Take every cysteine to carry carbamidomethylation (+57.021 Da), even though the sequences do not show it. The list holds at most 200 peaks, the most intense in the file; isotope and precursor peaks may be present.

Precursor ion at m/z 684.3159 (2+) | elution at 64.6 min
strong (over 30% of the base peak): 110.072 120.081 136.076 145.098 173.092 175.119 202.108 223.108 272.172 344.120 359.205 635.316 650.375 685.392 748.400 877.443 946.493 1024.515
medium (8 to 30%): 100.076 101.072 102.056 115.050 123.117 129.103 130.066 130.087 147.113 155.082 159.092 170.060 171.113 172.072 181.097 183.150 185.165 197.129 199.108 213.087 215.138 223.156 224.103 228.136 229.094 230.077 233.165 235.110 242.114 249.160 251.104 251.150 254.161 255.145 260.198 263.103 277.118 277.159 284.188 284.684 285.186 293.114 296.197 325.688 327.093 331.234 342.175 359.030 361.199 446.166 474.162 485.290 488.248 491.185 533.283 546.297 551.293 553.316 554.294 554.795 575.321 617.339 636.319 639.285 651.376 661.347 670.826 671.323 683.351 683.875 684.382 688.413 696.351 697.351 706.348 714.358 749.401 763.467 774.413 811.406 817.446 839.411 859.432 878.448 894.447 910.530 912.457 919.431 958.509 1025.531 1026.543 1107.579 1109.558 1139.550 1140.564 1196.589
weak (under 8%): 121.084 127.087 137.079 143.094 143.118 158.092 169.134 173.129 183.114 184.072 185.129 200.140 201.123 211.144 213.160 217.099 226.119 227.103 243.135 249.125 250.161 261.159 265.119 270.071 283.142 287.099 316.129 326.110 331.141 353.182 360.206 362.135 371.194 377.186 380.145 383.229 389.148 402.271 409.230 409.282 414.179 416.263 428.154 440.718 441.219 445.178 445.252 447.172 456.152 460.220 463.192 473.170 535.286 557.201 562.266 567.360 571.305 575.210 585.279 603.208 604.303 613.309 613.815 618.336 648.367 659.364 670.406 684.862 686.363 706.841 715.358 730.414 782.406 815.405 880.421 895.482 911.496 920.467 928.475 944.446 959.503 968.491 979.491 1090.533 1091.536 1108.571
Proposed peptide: GGNDFEIFESPR
Confidence: almost certain, 99%
Other contenders: none in contention
Theoretical neutral mass: 1366.6153 Da; Mass error: +1.4 ppm; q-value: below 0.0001; Source protein: Phosphomannomutase (Esi_0315_0030, D7FWW3); Location: 217-228
Annotated peaks: imm E = 102.06 | b2 = 115.05 | imm F = 120.08 | imm F isotope = 121.08 | y1-NH3 = 158.09 | y1 = 175.12 | b3 = 229.09 | y2-H2O = 254.16 | y2-NH3 = 255.15 | y2 = 272.17 | internal-GND = 287.10 | b4-H2O = 326.11 | b4-NH3 = 327.09 | y3-NH3 = 342.18 | b4 = 344.12 | y3 = 359.21 | y3 isotope = 360.21 | a5 = 463.19 | b5-NH3 = 474.16 | y4 = 488.25 | b5 = 491.19 | b6-NH3 = 603.21 | y5 = 635.32 | y5 isotope = 636.32 | y6 = 748.40 | y6 isotope = 749.40 | y7-H2O = 859.43 | y7 = 877.44 | y7 isotope = 878.45 | y8 = 1024.52
Likely also present: HIQATYPTLNFLPHQLR (3+, m/z 683.71): b2 = 251.15 | y3 = 416.26 | b5 = 551.29 | y5 = 650.38 | b6 = 714.36 | b7 = 811.41 | y7 = 910.53 | b8 = 912.46

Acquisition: Organism: Ectocarpus siliculosus. The proteins were cleaved with trypsin. Mass spectrometer: Q Exactive HF-X. Fragmentation method: HCD.